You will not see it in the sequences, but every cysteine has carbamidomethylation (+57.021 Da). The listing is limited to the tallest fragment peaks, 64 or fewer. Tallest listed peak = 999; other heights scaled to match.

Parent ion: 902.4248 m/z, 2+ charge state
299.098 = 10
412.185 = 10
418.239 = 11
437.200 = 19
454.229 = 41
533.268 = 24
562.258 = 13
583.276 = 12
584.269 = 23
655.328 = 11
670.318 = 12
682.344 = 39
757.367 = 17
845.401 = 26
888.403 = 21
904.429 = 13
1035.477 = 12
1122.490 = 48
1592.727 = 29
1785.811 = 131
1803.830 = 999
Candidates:
  NPIEEVSFMSHDKDR - 0.99
Chemical formula: C76H118N22O27S
Theoretical neutral mass: 1802.8257 Da
Bond coverage: 11 of 14
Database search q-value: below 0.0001
Peaks accounted for:
299.098 = 10 <?>
412.185 = 10 <?>
418.239 = 11 <y3>
437.200 = 19 <b4-NH3>
454.229 = 41 <b4>
533.268 = 24 <y4>
562.258 = 13 <?>
583.276 = 12 <b5>
584.269 = 23 <?>
655.328 = 11 <int(PIEEVS)>
670.318 = 12 <y5>
682.344 = 39 <b6>
757.367 = 17 <y6>
845.401 = 26 <y14^2>
888.403 = 21 <y7>
904.429 = 13 <?>
1035.477 = 12 <y8>
1122.490 = 48 <y9>
1592.727 = 29 <y13>
1785.811 = 131 <?>
1803.830 = 999 <p>

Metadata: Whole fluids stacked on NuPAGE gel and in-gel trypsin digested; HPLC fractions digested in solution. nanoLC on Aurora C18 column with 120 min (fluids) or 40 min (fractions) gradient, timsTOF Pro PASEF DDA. Digestion was done with trypsin. Tandem mass spectra were obtained on timsTOF Pro.